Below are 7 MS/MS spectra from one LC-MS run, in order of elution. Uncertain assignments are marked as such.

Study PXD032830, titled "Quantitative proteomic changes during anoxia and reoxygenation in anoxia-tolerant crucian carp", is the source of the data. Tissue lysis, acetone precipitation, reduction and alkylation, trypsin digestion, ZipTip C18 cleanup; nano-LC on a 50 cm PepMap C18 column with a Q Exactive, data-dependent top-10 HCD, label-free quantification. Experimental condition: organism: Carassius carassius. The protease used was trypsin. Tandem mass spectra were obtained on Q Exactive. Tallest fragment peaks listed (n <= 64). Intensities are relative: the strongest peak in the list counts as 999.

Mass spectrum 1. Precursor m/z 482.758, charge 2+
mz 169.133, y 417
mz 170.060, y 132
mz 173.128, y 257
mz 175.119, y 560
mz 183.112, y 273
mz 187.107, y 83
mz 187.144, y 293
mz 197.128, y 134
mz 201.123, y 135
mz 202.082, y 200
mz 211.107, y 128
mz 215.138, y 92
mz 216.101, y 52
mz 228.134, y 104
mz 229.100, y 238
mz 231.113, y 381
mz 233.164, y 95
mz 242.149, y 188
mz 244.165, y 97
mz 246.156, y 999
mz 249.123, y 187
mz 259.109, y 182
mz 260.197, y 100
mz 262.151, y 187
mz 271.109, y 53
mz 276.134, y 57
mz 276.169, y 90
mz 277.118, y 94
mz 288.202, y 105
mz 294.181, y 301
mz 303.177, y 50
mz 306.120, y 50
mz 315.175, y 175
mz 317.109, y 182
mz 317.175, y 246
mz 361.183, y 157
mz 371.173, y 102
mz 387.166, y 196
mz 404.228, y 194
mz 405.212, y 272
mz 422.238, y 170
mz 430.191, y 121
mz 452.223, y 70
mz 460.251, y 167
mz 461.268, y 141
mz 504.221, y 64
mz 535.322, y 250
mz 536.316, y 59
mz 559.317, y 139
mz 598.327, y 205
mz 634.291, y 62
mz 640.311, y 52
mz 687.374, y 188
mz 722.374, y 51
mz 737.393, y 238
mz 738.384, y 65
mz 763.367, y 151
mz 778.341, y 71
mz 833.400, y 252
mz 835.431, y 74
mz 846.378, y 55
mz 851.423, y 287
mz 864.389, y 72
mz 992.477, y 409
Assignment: INSDIQFK (0.85)
Chemical formula: C43H69N11O14 | Bonds covered: 5 of 7
Ion assignments: 294.181 (y2), 851.423 (y7), 405.212 (y3-NH3), 535.322 (y4), 404.228 (y3-H2O), 422.238 (y3), 211.107 (b2-NH3), 430.191 (b4), 228.134 (b2), 276.169 (y2-H2O)

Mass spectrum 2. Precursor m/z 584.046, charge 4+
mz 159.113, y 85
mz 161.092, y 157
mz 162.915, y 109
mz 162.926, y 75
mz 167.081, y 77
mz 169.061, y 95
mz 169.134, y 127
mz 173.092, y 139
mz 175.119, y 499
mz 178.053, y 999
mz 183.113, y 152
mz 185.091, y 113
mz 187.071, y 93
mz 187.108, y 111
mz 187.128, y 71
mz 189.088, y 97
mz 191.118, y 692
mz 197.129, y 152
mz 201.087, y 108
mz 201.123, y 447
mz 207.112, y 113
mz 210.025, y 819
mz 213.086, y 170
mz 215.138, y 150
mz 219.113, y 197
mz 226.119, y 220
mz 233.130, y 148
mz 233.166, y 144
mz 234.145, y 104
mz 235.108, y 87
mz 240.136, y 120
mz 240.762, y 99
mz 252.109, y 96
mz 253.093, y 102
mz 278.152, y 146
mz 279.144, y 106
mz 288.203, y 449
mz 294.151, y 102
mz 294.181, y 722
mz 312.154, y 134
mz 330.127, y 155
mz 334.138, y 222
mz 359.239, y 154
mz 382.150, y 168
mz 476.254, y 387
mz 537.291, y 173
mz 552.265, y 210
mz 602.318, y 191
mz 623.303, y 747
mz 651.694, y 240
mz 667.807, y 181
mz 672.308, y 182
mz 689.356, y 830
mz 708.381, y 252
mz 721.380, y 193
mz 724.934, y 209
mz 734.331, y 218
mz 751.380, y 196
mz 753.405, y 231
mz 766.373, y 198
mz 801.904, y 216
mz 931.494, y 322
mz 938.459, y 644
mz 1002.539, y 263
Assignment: none found

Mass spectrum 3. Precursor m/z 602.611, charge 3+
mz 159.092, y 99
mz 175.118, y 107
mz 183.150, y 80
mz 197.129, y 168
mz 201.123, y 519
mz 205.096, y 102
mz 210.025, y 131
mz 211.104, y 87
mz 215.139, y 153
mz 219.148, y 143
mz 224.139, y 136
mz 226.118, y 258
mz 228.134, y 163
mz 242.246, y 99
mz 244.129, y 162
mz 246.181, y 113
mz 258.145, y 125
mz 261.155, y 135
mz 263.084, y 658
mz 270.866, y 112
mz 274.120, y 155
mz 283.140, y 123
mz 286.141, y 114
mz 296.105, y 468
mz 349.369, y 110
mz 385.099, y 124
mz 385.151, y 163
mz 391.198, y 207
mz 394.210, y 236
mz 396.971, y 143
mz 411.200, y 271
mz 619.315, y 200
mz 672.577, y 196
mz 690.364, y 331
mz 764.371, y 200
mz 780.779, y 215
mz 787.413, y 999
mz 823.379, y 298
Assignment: unassigned

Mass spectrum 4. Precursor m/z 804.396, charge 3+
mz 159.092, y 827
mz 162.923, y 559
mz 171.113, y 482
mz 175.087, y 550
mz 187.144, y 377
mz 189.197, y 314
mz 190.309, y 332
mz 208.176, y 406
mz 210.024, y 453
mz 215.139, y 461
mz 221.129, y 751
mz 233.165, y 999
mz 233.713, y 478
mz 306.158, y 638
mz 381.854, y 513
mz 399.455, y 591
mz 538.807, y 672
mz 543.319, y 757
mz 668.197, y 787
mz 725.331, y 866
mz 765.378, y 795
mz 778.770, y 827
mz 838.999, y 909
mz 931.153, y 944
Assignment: no confident match

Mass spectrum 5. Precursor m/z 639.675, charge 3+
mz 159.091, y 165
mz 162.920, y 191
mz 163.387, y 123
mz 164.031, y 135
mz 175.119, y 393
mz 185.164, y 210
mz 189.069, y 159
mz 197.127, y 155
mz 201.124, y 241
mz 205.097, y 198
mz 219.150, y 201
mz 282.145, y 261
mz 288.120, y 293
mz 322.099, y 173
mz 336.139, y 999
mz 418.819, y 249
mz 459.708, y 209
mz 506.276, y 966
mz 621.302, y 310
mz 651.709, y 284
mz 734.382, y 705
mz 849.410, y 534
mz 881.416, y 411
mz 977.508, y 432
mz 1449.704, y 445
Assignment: QGLQITADIKDIDSLMR (0.90)
Chemical formula: C81H141N23O28S | Bonds covered: 6 of 16
Ion assignments: 506.276 (y4), 734.382 (y6), 849.410 (y7), 977.508 (y8), 175.119 (y1), 621.302 (y5), 288.120 (TAD internal), 282.145 (b3-NH3), 201.124 (SL internal)

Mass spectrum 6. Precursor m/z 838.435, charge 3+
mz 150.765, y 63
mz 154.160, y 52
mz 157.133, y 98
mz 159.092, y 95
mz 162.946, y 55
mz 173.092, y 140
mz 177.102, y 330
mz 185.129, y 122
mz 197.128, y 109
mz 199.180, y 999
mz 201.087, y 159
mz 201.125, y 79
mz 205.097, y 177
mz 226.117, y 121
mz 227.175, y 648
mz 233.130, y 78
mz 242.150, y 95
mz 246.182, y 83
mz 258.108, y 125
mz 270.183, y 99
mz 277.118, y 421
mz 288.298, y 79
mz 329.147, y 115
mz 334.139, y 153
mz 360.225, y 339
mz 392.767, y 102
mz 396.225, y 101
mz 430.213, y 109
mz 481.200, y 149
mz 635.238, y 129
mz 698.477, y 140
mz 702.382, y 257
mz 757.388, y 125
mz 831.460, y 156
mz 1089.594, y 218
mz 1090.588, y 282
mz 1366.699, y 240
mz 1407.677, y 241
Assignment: LLAEQLGFEFFETSAKDNINVK (0.30); else ILAEQLGFEFFETSAKDNINVK (0.30)
Mass alone cannot separate the I and L versions.
Ion assignments under the best match: 199.180 (a2), 227.175 (b2), 360.225 (y3), 1090.588 (y10 iso1), 702.382 (y6), 1407.677 (b12-NH3), 1089.594 (y10), 334.139 (GFE internal), 329.147 (AEQ internal), 246.182 (y2)

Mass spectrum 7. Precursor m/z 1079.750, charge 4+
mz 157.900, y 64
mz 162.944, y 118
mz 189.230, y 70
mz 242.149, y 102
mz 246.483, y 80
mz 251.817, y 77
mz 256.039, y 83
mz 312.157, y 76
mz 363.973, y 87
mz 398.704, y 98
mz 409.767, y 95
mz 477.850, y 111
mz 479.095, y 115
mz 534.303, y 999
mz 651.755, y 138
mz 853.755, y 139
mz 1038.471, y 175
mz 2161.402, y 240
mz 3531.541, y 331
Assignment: LQYSLDYDFQDNKLTVGIMQC(+57.02)ADLISMDSGGTSDPYVR (0.60)
Ion assignments: 534.303 (y4), 1038.471 (y10), 242.149 (b2)